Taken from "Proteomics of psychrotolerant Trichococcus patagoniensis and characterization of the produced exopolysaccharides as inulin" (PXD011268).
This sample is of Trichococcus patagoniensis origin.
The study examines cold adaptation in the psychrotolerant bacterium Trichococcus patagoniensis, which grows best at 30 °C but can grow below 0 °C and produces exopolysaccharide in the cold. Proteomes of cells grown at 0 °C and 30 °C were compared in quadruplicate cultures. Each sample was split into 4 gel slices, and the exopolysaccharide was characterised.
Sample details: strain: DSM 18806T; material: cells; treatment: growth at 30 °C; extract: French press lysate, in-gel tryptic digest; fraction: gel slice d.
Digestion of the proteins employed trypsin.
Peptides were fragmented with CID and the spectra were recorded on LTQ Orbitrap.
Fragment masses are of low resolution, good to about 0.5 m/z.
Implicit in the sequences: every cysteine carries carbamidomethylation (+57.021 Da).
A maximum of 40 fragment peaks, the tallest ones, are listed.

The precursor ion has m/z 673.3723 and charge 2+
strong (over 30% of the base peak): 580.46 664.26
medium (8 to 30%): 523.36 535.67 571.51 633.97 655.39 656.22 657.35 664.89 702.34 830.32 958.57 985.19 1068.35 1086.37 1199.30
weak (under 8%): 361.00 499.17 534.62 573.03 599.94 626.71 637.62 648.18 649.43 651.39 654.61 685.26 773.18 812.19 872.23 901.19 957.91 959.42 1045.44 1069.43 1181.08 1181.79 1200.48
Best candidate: ADNSGAKEVLTIK
Probability: 99%
Close rivals: -
Monoisotopic mass: 1344.7249 Da
Precursor mass error: +3.8 ppm
Bond coverage: 12 of 12
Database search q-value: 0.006
Fragment ions:
361.00	y3
499.17	b6-17
523.36	y10^2+
573.03	y5
580.46	y11^2+
637.62	y12^2+
664.26	precursor-18^2+
685.26	y6-17
702.34	y6
773.18	b8
812.19	y7-18
830.32	y7
872.23	b9
901.19	y8
958.57	y9
959.42	y9 iso1
985.19	b10
1045.44	y10
1068.35	b11-18
1086.37	b11
1199.30	b12
1200.48	b12 iso1